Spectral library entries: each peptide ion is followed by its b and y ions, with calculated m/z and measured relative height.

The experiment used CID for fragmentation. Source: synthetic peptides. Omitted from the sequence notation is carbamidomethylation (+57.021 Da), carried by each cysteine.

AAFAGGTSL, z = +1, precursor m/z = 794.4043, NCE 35
"290.15","5" "b(3)"
"320.18","2" "y(3)"
"361.19","10" "b(4)"
"377.20","3" "y(4)"
"418.21","20" "b(5)"
"434.22","53" "y(5)"
"475.23","47" "b(6)"
"505.26","79" "y(6)"
"576.28","99" "b(7)"
"652.33","87" "y(7)"
"663.31","100" "b(8)"
"723.37","2" "y(8)"

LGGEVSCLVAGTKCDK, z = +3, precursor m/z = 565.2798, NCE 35
"171.11","2" "b(2)"
"211.59","1" "y(3)^2"
"228.13","1" "b(3)"
"262.14","1" "y(2)"
"275.64","1" "y(4)^2"
"326.16","1" "y(5)^2"
"354.67","1" "y(6)^2"
"357.18","5" "b(4)"
"390.19","1" "y(7)^2"
"422.17","1" "y(3)"
"439.72","1" "y(8)^2"
"456.25","4" "b(5)"
"496.27","1" "y(9)^2"
"543.28","1" "b(6)"
"550.27","1" "y(4)"
"576.28","4" "y(10)^2"
"619.80","45" "y(11)^2"
"636.83","1" "b(13)^2"
"651.31","1" "y(5)"
"669.33","27" "y(12)^2"
"703.31","1" "b(7)"
"708.33","2" "y(6)"
"716.85","1" "b(14)^2"
"733.85","6" "y(13)^2"
"762.36","79" "y(14)^2"
"774.36","1" "b(15)^2"
"779.37","2" "y(7)"
"790.87","100" "y(15)^2"
"816.39","1" "b(8)"
"878.44","1" "y(8)"
"915.46","1" "b(9)"
"986.50","1" "b(10)"
"991.52","1" "y(9)"
"1043.52","1" "b(11)"
"1144.57","1" "b(12)"
"1151.55","1" "y(10)"
"1238.59","1" "y(11)"

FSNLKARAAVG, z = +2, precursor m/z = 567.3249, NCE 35
"175.11","2" "y(2)"
"235.11","9" "b(2)"
"237.15","1" "y(5)^2"
"246.14","1" "y(3)"
"295.67","1" "b(5)^2"
"317.18","2" "y(4)"
"331.19","9" "b(6)^2"
"336.71","4" "y(7)^2"
"349.15","26" "b(3)"
"393.25","6" "y(8)^2"
"409.24","8" "b(7)^2"
"444.76","13" "b(8)^2"
"450.27","35" "y(9)^2"
"462.23","22" "b(4)"
"473.28","22" "y(5)"
"480.27","51" "b(9)^2"
"493.79","33" "y(10)^2"
"529.81","100" "b(10)^2"
"544.32","86" "y(6)"
"590.33","2" "b(5)"
"661.37","7" "b(6)"
"672.42","81" "y(7)"
"785.50","22" "y(8)"
"817.47","8" "b(7)"
"888.51","5" "b(8)"
"899.54","10" "y(9)"
"959.54","12" "b(9)"
"986.57","5" "y(10)"
"1058.61","1" "b(10)"

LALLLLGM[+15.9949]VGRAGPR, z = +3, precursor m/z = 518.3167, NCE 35
"165.10","1" "y(3)^2"
"175.12","1" "y(1)"
"185.13","5" "b(2)"
"200.62","1" "y(4)^2"
"272.17","1" "y(2)"
"278.67","4" "y(5)^2"
"298.21","11" "b(3)"
"307.18","6" "y(6)^2"
"329.19","3" "y(3)"
"356.71","3" "y(7)^2"
"400.23","4" "y(4)"
"411.30","15" "b(4)"
"430.23","5" "y(8)^2"
"458.74","100" "y(9)^2"
"524.38","8" "b(5)"
"556.33","1" "y(5)"
"571.83","39" "y(11)^2"
"577.36","5" "b(11)^2"
"612.88","4" "b(12)^2"
"613.35","4" "y(6)"
"628.37","20" "y(12)^2"
"637.46","26" "b(6)"
"641.39","1" "b(13)^2"
"684.91","49" "y(13)^2"
"689.92","1" "b(14)^2"
"694.49","2" "b(7)"
"712.42","1" "y(7)"
"720.43","7" "y(14)^2"
"841.52","1" "b(8)"
"859.46","1" "y(8)"
"916.48","1" "y(9)"
"940.59","2" "b(9)"
"997.61","1" "b(10)"
"1029.56","1" "y(10)"

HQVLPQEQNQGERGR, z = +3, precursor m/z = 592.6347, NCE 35
"175.12","1" "y(1)"
"183.10","1" "b(3)^2"
"194.62","2" "y(3)^2"
"232.14","1" "y(2)"
"259.15","1" "y(4)^2"
"266.12","9" "b(2)"
"287.66","1" "y(5)^2"
"288.17","1" "b(5)^2"
"351.69","1" "y(6)^2"
"352.20","1" "b(6)^2"
"365.19","3" "b(3)"
"388.24","1" "y(3)"
"408.71","1" "y(7)^2"
"416.72","1" "b(7)^2"
"472.74","6" "y(8)^2"
"478.28","7" "b(4)"
"517.28","1" "y(4)"
"537.26","1" "y(9)^2"
"537.77","1" "b(9)^2"
"574.31","4" "y(5)"
"575.33","3" "b(5)"
"601.29","1" "y(10)^2"
"630.31","1" "b(11)^2"
"649.81","30" "y(11)^2"
"694.83","1" "b(12)^2"
"702.36","1" "y(6)"
"703.39","1" "b(6)"
"706.36","27" "y(12)^2"
"755.89","100" "y(13)^2"
"772.88","1" "b(13)^2"
"801.39","1" "b(14)^2"
"816.41","1" "y(7)"
"819.92","65" "y(14)^2"
"832.43","2" "b(7)"
"944.47","1" "y(8)"
"960.49","1" "b(8)"
"1073.51","1" "y(9)"
"1074.53","1" "b(9)"
"1298.62","1" "y(11)"
"1388.66","1" "b(12)"

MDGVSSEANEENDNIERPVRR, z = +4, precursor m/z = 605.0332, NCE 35
"175.12","1" "y(1)"
"228.49","1" "y(5)^3"
"247.07","9" "b(2)"
"264.17","1" "y(4)^2"
"304.10","6" "b(3)"
"309.19","1" "y(7)^3"
"331.22","1" "y(2)"
"342.22","2" "y(5)^2"
"347.21","2" "y(8)^3"
"403.16","7" "b(4)"
"406.75","1" "y(6)^2"
"423.57","1" "y(10)^3"
"430.29","1" "y(3)"
"463.29","1" "y(7)^2"
"466.58","1" "y(11)^3"
"490.20","3" "b(5)"
"509.59","2" "y(12)^3"
"520.31","3" "y(8)^2"
"547.61","7" "y(13)^3"
"571.29","8" "y(14)^3"
"577.23","6" "b(6)"
"577.82","6" "y(9)^2"
"614.30","2" "y(15)^3"
"634.84","6" "y(10)^2"
"643.31","27" "y(16)^3"
"672.32","1" "y(17)^3"
"683.44","1" "y(5)"
"699.37","7" "y(11)^2"
"705.35","10" "y(18)^3"
"706.27","3" "b(7)"
"748.34","1" "b(20)^3"
"762.70","100" "y(20)^3"
"763.89","11" "y(12)^2"
"777.31","1" "b(8)"
"812.48","1" "y(6)"
"820.91","3" "y(13)^2"
"856.43","2" "y(14)^2"
"891.35","1" "b(9)"
"920.95","1" "y(15)^2"
"925.57","1" "y(7)"
"964.46","1" "y(16)^2"
"994.42","1" "b(18)^2"
"1007.98","2" "y(17)^2"
"1020.39","1" "b(10)"
"1039.61","1" "y(8)"
"1043.95","1" "b(19)^2"
"1057.51","1" "y(18)^2"
"1378.51","1" "b(13)"
"1492.55","1" "b(14)"
"1734.68","1" "b(16)"